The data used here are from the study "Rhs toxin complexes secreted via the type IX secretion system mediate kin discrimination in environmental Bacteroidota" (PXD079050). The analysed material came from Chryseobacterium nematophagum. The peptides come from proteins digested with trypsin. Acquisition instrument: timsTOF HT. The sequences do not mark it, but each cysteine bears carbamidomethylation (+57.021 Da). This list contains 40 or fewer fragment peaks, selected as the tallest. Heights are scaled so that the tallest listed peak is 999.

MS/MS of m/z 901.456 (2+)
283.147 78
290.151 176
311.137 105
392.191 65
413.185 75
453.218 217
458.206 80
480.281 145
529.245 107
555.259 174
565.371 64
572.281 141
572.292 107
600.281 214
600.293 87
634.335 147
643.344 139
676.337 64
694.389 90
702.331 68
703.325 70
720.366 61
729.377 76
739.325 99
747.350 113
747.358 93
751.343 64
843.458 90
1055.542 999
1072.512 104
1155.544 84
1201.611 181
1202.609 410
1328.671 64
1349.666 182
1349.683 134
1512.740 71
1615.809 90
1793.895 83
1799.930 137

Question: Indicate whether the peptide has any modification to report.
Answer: No, none to report.

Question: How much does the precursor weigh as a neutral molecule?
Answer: With 1.00728 as the proton mass, (m/z − 1.00728) × 2 = 1800.897 Da.

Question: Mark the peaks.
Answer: 283.147 int(FY-CO) | 290.151 b3 | 311.137 int(FY) | 453.218 b4 | 458.206 int(FYF) | 480.281 y4 | 529.245 int(AFYF) | 555.259 int(YFFP) | 600.281 b5 | 643.344 y5 | 739.325 int(PDISYY) | 747.350 b6 | 843.458 y7 | 1055.542 y9 | 1072.512 b9 | 1202.609 y10 | 1349.683 y11 | 1512.740 y12

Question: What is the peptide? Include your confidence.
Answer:
- AAFYFFPDISYYIGK (prob. 99%)

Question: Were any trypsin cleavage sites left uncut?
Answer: Zero missed sites.